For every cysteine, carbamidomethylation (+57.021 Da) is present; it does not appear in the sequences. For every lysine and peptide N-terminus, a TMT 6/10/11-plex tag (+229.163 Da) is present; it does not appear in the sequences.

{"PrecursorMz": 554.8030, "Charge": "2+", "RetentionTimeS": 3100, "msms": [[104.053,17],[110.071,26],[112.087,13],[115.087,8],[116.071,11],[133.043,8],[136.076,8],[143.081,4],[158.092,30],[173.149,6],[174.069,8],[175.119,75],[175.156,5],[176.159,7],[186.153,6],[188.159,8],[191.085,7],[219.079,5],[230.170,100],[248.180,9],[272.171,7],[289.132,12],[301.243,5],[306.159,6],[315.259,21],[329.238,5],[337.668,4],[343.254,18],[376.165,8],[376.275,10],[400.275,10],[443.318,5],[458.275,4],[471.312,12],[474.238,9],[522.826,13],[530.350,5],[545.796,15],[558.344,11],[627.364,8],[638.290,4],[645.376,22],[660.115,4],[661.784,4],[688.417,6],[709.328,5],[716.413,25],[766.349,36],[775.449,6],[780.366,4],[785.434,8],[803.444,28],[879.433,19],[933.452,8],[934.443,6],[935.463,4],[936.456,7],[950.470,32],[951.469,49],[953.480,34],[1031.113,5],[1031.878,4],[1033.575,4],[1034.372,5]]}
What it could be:
1) LGASSASMR, probability 0.99
Mods: only the fixed ones | Molecular formula: C42[13C]4H82N13[15N]O15S | Observed mass: 1107.591 Da
Interpreted peaks:
104.053	immonium M
112.087	immonium R-NH3
158.092	y1-NH3
175.119	y1
191.085	int SM-CO
219.079	int SM
230.170	intact tag
289.132	y2-NH3
306.159	y2
315.259	a1
343.254	b1
376.165	y3-NH3
400.275	b2
443.318	a3
471.312	b3
530.350	a4
545.796	precursor-H2O++
558.344	b4
627.364	b5-H2O
638.290	y6
645.376	b5
688.417	a6
709.328	y7
716.413	b6
766.349	y8
775.449	a7
785.434	b7-H2O
803.444	b7

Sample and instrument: Biological source: Mus musculus. Recorded for this sample: material: primary lung fibroblasts; tmt channels: control, hypoosmotic, hyperosmotic, low temperature, high temperature (duplicates) mixed in one run. Enzyme: trypsin. Mass spectrometer: Q Exactive. Fragmentation method: HCD.